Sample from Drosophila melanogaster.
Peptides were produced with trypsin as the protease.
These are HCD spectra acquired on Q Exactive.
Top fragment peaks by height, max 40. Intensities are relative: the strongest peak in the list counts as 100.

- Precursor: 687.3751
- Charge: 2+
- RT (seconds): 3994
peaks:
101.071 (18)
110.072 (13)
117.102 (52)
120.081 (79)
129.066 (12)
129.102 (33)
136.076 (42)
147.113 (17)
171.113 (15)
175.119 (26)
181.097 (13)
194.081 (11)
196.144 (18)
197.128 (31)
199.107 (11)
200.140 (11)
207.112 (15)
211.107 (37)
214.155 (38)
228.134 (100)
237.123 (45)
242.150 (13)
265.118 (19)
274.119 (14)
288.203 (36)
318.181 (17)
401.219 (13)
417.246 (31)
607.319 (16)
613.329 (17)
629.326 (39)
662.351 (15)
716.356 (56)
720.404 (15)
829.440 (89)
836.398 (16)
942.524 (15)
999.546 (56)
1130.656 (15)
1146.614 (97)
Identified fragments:
* 175.119 = y1 +R
* 288.203 = y2 +I
* 417.246 = y3 +E
* 629.326 = y5 +PD
* 716.356 = y6 +S
* 829.440 = y7 +L
* 942.524 = y8 +I
* 999.546 = y9 +G
* 1146.614 = y10 +F
* 228.134 = b2 +VQ
* 211.107 = b2-NH3
* 200.140 = a2
* 171.113 = internal GI
* 318.181 = internal FGI
* 101.071 = imm. Q
* 120.081 = imm. F
Match: VQFGILSPDEIR
Chance of being right: 99%
Modified residues: none | Formula: C62H100N16O19 | Precursor mass error: +0.4 ppm | Explained intensity: 59% | Cleavages seen: 9 of 11 | Precursor neutral mass: 1372.736 Da